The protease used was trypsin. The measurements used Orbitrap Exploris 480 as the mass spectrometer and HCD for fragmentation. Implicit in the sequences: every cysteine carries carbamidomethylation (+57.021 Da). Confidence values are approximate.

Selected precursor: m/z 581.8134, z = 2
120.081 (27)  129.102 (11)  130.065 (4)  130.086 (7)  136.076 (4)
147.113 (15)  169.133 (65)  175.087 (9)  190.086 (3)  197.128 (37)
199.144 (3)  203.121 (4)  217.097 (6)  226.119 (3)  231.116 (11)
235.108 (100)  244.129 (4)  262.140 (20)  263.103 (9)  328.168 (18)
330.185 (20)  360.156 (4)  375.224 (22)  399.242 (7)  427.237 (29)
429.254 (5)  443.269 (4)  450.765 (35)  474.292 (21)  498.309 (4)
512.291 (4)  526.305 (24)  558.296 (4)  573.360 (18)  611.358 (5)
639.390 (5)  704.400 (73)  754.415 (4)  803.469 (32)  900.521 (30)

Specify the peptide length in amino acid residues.
Residues: 10.

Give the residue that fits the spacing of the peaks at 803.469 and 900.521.
The step is 97.052; proline (P) has residue mass 97.053 and matches it.

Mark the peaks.
y1 +K (147.113), y2 +D (262.140), y3 +I (375.224), y4 +V (474.292), y5 +V (573.360), y6 +M (704.400), y7 +V (803.469), y8 +P (900.521), y8 2+ (450.765), b2 +DF (263.103), b3 +P (360.156), y1-H2O (129.102), y1-NH3 (130.086), y2-H2O (244.129), a2 (235.108), int PV-CO (169.133), int PV (197.128), int VV (199.144), int VM-CO (203.121), int VM (231.116), int PVM (328.168), int VMV (330.185), int PVMV (427.237), int VMVV (429.254), int MVVI (443.269), int PVMVV (526.305), int PVMVVI (639.390), immonium F (120.081)

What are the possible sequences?
DFPVMVVIDK
Confidence in the match: 99%
Next best: none found

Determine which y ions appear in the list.
y1, y2, y3, y4, y5, y6, y7 and y8.

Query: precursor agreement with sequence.
Referenced to the computed m/z of 581.8125, the error is +1.6 ppm.